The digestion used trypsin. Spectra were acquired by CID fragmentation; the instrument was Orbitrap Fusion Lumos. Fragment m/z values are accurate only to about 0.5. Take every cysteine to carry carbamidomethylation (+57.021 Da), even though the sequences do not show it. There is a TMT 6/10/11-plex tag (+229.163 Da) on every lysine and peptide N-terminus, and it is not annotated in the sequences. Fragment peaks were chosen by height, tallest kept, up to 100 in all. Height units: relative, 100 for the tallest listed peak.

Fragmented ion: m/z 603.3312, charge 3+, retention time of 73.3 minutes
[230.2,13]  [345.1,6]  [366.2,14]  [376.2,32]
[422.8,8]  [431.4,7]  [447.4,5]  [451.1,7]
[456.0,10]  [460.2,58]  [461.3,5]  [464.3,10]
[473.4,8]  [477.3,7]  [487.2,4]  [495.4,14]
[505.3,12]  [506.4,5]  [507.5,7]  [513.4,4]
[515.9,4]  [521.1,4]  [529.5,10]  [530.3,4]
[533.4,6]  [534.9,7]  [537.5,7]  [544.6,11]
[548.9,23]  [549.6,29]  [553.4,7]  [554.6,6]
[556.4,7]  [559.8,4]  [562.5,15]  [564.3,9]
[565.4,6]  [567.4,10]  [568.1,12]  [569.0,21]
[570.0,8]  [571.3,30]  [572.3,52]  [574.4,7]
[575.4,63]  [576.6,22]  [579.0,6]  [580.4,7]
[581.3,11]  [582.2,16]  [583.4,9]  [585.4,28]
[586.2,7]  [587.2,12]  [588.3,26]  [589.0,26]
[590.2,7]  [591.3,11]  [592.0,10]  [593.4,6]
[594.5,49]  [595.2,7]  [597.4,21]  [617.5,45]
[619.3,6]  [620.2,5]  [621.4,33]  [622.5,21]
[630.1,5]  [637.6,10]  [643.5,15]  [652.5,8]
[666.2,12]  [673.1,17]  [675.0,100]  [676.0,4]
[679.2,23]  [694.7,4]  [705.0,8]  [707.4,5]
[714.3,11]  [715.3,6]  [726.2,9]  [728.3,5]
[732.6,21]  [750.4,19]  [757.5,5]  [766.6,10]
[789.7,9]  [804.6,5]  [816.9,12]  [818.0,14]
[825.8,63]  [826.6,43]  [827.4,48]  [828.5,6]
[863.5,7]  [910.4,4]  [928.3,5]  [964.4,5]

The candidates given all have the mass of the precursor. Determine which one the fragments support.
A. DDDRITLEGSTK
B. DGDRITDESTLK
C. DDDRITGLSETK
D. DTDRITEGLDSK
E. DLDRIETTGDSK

A
Count of matched b and y ions: 20 for A, 7 for B, 14 for C, 5 for D and 6 for E.

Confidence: 0.99
Peak identities:
345.1 b1
366.2 b4 2+
376.2 y1
422.8 b5 2+
460.2 b2
461.3 b2 isotope
464.3 b6-H2O 2+
473.4 b6 2+
477.3 y2
564.3 y3
575.4 b3
585.4 b8-H2O 2+
594.5 b8 2+
597.4 precursor-H2O 3+
617.5 y9 2+
621.4 y4
675.0 y10 2+
714.3 b4-NH3
715.3 b4-NH3 isotope
732.6 y11 2+
750.4 y5
863.5 y6